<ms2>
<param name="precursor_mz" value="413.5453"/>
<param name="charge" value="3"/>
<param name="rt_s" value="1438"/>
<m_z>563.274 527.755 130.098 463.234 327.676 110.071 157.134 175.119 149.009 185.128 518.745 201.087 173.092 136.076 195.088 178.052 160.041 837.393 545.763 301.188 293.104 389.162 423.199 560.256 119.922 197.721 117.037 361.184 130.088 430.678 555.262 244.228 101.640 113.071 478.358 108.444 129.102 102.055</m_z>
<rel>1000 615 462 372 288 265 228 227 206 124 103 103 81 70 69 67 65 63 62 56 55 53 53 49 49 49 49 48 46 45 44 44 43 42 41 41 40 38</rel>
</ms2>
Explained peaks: y10++ at 563.274, y9++ at 527.755, y8++ at 463.234, y5++ at 327.676, immonium H at 110.071, a2 at 157.134, y1 at 175.119, b2 at 185.128, y9-H2O++ at 518.745, int(AE) at 201.087, int(AE-CO) at 173.092, y7-NH3 at 837.393, y3 at 361.184, immonium E at 102.055
Putative peptide: IAEAAEHRGER
Confidence: almost certain
Elemental formula: C50H83N19O18; Calculated monoisotopic mass: 1237.6163 Da; Matched intensity: 66%; Observed mass: 1237.614 Da; Stretches of unproven order: A4-E6, H7-R8, G9-E10

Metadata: The proteins were cleaved with trypsin. Instrument and fragmentation method: Q Exactive, HCD.